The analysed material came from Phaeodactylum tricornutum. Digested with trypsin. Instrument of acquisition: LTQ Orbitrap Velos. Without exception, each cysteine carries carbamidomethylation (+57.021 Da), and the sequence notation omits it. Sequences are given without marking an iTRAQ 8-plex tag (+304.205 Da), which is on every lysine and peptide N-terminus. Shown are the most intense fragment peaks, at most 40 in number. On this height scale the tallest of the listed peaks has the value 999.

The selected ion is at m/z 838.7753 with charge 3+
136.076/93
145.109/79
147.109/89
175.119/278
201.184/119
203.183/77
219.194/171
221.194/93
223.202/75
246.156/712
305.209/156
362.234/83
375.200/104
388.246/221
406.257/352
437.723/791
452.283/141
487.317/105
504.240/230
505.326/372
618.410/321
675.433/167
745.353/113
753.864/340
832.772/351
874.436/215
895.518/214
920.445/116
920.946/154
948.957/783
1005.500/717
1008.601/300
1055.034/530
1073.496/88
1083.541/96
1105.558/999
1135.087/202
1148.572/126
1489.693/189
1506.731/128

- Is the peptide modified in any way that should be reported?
  No, there is none to report.

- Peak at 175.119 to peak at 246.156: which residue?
  Here the gap is 71.037, a match for alanine (A) with its residue mass of 71.037.

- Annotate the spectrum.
  y(1)	175.119
y(2)	246.156
y(3)	375.200
y(4)	504.240
y(7)	874.436
y(7)^2+	437.723
y(13)^2+	753.864
y(16)^2+	920.445
y(17)^2+	948.957
y(18)^2+	1005.500
y(19)^2+	1055.034
b(1)	406.257
b(2)	505.326
b(3)	618.410
b(4)	675.433
b(6)	895.518
b(7)	1008.601
b(18)^2+	1135.087
y(13)-NH3	1489.693
y(13)-NH3^2+	745.353
b(2)-H2O	487.317
p-H2O^3+	832.772
imm. Y	136.076
y(16)^2+ iso1	920.946

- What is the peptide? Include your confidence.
  * TVLGYGLPATFTDVRDEEAR (99%)

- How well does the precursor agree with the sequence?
  Calculated m/z: 838.7762; error: -1.1 ppm.

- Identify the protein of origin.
  glutamate--tRNA ligase (GluRS_2, B7GCT6), residues 465 to 484.

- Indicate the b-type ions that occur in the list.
  b1, b2, b3, b4, b6, b7 and b18.

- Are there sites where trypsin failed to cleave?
  Total missed: 1 (after R15).